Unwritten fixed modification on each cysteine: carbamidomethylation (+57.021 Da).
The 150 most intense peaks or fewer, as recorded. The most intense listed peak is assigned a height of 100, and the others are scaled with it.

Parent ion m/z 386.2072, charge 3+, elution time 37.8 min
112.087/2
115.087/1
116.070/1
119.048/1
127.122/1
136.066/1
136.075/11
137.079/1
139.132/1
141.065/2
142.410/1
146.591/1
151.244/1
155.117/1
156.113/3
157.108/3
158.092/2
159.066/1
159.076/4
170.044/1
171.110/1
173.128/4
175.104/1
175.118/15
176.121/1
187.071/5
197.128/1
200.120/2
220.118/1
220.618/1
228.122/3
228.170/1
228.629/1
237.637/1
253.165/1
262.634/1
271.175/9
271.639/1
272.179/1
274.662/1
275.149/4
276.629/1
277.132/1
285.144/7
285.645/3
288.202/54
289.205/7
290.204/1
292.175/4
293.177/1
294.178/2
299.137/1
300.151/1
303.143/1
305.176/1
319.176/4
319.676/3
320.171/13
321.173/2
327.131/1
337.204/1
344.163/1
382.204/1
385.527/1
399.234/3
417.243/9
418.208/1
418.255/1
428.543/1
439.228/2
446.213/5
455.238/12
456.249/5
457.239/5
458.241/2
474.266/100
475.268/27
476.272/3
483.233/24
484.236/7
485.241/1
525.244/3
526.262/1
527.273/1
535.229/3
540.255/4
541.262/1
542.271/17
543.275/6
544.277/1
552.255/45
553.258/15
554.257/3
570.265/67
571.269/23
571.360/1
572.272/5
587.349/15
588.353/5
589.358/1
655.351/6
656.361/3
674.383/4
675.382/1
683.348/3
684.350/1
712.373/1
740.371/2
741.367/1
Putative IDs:
  RYYSLGEIR - 99%
Molecular formula: C52H81N15O15; Calculated mass: 1155.6037 Da; Explained intensity: 87%; Protein's organism: Homo sapiens; Order taken from the database: R1-Y2
Ion assignments: 112.087 immonium R-NH3, 136.075 immonium Y, 137.079 immonium Y isotope, 157.108 y1-H2O, 158.092 y1-NH3, 159.076 GE-CO internal, 175.118 y1, 176.121 y1 isotope, 187.071 GE internal, 200.120 y3-H2O^2, 228.629 y4-H2O^2, 237.637 y4^2, 271.175 y2-NH3, 272.179 y2-NH3 isotope, 276.629 b4-H2O^2, 288.202 y2, 289.205 y2 isotope, 292.175 a2, 293.177 a2 isotope, 294.178 y5^2, 299.137 YY-CO internal, 303.143 b2-NH3, 320.171 b2, 321.173 b2 isotope, 327.131 YY internal, 399.234 y3-H2O, 417.243 y3, 455.238 a3, 457.239 y4-NH3, 458.241 y4-NH3 isotope, 474.266 y4, 475.268 y4 isotope, 476.272 y4 2nd isotope, 483.233 b3, 484.236 b3 isotope, 485.241 b3 2nd isotope, 542.271 a4, 543.275 a4 isotope, 544.277 a4 2nd isotope, 552.255 b4-H2O, 553.258 b4-H2O isotope, 554.257 b4-H2O 2nd isotope, 570.265 b4, 571.269 b4 isotope, 572.272 b4 2nd isotope, 587.349 y5, 588.353 y5 isotope, 589.358 y5 2nd isotope, 655.351 a5, 674.383 y6, 675.382 y6 isotope, 683.348 b5, 684.350 b5 isotope, 712.373 a6, 740.371 b6

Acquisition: The sample was prepared from Homo sapiens. Proteolysis: trypsin. Fragmented using HCD.